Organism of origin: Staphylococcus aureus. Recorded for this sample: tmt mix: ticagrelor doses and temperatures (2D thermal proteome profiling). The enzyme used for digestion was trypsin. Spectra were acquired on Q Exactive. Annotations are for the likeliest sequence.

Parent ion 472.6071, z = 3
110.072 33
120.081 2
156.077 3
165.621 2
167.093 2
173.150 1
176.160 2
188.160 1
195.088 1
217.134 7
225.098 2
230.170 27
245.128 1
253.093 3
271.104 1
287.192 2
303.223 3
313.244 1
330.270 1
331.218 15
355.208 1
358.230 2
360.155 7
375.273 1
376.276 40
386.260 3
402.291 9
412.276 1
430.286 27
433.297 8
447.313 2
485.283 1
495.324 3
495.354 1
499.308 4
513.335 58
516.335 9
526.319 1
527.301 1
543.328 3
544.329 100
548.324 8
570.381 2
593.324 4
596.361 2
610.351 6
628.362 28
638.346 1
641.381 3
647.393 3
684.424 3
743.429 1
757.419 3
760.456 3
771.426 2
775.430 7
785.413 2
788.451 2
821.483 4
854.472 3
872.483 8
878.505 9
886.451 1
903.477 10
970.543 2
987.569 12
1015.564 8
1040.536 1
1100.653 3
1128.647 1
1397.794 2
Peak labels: 376.276 -> y1 +K[TMT6plex], 513.335 -> y2 +H, 628.362 -> y3 +D, 775.430 -> y4 +F, 872.483 -> y5 +P, 331.218 -> b1 +[TMT6plex]-T, 430.286 -> b2 +V, 544.329 -> b3 +N, 641.381 -> b4 +P, 788.451 -> b5 +F, 903.477 -> b6 +D, 1040.536 -> b7 +H, 495.324 -> y2-H2O, 610.351 -> y3-H2O, 757.419 -> y4-H2O, 854.472 -> y5-H2O, 412.276 -> b2-H2O, 526.319 -> b3-H2O, 527.301 -> b3-NH3, 771.426 -> b5-NH3, 886.451 -> b6-NH3, 303.223 -> a1, 402.291 -> a2, 516.335 -> a3, 760.456 -> a5, 217.134 -> internal PF-CO, 225.098 -> internal DH-CO, 245.128 -> internal PF, 253.093 -> internal DH, 360.155 -> internal PFD, 110.072 -> imm. H, 120.081 -> imm. F, 230.170 -> tag ion
Best match: [TMT6plex]-TVNPFDHK[TMT6plex]
Conf.: near certain
Other contenders: n/a
Mods: a TMT 6/10/11-plex tag on the N-terminus and a TMT 6/10/11-plex tag on K8
Monoisotopic mass: 1414.7974 Da